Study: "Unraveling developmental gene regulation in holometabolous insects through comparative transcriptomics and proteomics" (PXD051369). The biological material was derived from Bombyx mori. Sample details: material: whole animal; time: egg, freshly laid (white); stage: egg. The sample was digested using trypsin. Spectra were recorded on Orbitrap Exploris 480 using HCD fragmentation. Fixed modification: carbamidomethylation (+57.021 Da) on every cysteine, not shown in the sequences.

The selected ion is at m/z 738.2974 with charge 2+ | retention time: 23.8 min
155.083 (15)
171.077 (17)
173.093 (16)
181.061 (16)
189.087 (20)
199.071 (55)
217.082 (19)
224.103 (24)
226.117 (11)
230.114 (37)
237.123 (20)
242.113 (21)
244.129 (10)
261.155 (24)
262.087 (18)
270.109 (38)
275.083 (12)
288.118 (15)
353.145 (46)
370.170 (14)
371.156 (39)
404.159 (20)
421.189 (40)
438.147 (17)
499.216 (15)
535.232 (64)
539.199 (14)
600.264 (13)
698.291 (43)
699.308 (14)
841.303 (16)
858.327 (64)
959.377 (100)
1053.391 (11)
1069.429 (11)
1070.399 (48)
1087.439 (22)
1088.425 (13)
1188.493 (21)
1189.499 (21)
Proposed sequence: ESATQTCYNCNK (very high, 99%)
Modifications: only the fixed ones; Chemical formula: C57H90N18O24S2; Share of listed intensity explained: 79%; Bond coverage: 9 of 11; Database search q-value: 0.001; Protein match: CCHC-type domain-containing protein (692655, A0A8R2G7H9); Position in protein: 109-120; Order taken from the database: E1-S2, N11-K12
Ions assigned:
155.083 (15) [int(AT-H2O)]
171.077 (17) [?]
173.093 (16) [int(AT)]
181.061 (16) [?]
189.087 (20) [a2]
199.071 (55) [b2-H2O]
217.082 (19) [b2]
224.103 (24) [?]
226.117 (11) [?]
230.114 (37) [int(TQ)]
237.123 (20) [?]
242.113 (21) [?]
244.129 (10) [y2-NH3]
261.155 (24) [y2]
262.087 (18) [int(TC)]
270.109 (38) [b3-H2O]
275.083 (12) [int(NC)]
288.118 (15) [b3]
353.145 (46) [?]
370.170 (14) [?]
371.156 (39) [b4-H2O]
404.159 (20) [y3-NH3]
421.189 (40) [y3]
438.147 (17) [int(CYN)]
499.216 (15) [b5-H2O]
535.232 (64) [y4]
539.199 (14) [?]
600.264 (13) [b6-H2O]
698.291 (43) [y5]
699.308 (14) [?]
841.303 (16) [y6-NH3]
858.327 (64) [y6]
959.377 (100) [y7]
1053.391 (11) [?]
1069.429 (11) [y8-H2O]
1070.399 (48) [y8-NH3]
1087.439 (22) [y8]
1088.425 (13) [?]
1188.493 (21) [y9]
1189.499 (21) [y9 isotope]